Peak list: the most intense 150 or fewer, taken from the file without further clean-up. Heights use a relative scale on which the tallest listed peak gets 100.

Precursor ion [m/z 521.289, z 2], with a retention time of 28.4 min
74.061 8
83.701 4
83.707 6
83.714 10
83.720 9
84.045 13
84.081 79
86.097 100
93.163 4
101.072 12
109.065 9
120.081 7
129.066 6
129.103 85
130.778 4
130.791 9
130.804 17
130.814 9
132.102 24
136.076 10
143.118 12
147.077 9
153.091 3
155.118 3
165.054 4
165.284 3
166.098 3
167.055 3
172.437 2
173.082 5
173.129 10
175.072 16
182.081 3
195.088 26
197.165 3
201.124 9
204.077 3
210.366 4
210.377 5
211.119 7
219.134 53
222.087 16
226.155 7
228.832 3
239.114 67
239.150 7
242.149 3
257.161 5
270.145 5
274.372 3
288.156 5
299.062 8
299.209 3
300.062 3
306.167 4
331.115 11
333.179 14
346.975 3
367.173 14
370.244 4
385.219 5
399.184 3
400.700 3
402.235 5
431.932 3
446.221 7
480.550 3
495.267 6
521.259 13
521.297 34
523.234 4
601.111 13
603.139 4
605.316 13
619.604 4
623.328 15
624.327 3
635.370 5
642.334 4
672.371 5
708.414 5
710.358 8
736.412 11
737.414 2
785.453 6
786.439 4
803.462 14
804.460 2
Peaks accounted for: 132.102 y1; 219.134 y2; 306.167 y3; 803.462 y7; 402.235 y7++; 239.114 b2; 367.173 b3; 495.267 b4; 623.328 b5; 736.412 b6; 201.124 y2-H2O; 288.156 y3-H2O; 785.453 y7-H2O; 786.439 y7-NH3; 605.316 b5-H2O; 74.061 a1; 211.119 a2; 708.414 a6; 370.244 internal-KQI; 385.219 internal-QKQ; 84.045 imm(Q-NH3); 84.081 imm(K-NH3); 86.097 imm(L/I); 101.072 imm(Q); 624.327 b5 iso1; 737.414 b6 iso1; 804.460 y7 iso1
Match: THQKQISSL
Est. probability: 0.99
Could also be: nothing close
Modifications: none
Calculated monoisotopic mass: 1040.5615 Da
Matched intensity: 49%
Source protein: Kinesin-1 heavy chain (KIF5B, P33176)
Position in protein: 711-719
Organism: Homo sapiens
Precursor neutral mass: 1040.563 Da
Order taken from the database: T1-H2

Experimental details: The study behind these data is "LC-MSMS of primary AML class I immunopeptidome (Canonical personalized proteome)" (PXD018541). The sample was sourced from Homo sapiens. Experimental condition: material: leukemic blasts; clinical group: acute myeloid leukemia; extract: MHC class I peptides. The peptides were not produced by a protease digestion step. The peptides were measured on Q Exactive HF.